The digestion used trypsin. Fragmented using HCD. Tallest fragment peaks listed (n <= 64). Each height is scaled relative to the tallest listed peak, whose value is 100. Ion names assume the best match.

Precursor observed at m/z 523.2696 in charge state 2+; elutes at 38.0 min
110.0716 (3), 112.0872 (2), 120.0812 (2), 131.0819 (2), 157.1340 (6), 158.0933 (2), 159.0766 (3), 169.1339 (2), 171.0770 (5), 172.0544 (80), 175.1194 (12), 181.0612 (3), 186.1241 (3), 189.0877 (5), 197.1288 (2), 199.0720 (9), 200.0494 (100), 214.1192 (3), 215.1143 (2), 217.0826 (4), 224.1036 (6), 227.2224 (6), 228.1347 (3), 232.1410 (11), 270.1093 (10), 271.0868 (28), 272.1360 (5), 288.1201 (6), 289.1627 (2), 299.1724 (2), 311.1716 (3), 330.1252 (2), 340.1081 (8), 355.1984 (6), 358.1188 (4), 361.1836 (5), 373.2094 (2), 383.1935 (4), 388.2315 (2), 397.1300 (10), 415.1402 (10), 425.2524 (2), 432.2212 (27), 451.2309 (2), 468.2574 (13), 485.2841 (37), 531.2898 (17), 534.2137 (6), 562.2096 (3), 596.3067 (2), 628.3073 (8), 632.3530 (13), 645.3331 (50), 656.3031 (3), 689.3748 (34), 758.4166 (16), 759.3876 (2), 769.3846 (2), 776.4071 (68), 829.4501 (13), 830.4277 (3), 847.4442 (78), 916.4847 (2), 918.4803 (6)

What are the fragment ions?
112.0872 = Imm-R-NH3, 158.0933 = y1-NH3+, 175.1194 = y1+, 189.0877 = a2+, 199.0720 = b2-H2O+, 215.1143 = y2-NH3+, 217.0826 = b2+, 232.1410 = y2+, 270.1093 = b3-H2O+, 288.1201 = b3+, 299.1724 = int(AIN), 361.1836 = y3+, 383.1935 = b4-H2O+, 432.2212 = y4+, 531.2898 = y5+, 596.3067 = b6-H2O+, 628.3073 = y6-NH3+, 645.3331 = y6+, 758.4166 = y7+, 829.4501 = y8+, 916.4847 = y9+

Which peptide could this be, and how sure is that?
ESAINVAEGR, 99%